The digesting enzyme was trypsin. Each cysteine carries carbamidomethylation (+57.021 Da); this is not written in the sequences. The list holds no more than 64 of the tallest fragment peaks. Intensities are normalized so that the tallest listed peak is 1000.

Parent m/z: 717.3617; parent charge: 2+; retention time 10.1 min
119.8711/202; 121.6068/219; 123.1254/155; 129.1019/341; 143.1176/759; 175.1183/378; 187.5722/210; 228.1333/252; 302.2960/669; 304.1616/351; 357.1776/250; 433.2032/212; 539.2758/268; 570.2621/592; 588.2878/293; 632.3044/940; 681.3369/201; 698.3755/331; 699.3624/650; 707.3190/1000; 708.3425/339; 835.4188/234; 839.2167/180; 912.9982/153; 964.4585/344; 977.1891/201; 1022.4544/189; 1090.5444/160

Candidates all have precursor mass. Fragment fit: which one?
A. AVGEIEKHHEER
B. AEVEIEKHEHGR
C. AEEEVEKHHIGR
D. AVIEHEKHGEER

The answer is A.

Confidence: very strong
Explained peaks: 143.1176 (a2), 175.1183 (y1), 228.1333 (b3), 304.1616 (y2), 357.1776 (b4), 433.2032 (y3), 539.2758 (y8(2+)), 570.2621 (y4), 632.3044 (y10(2+)), 707.3190 (y5), 708.3425 (precursor-H2O(2+)), 835.4188 (y6), 964.4585 (y7)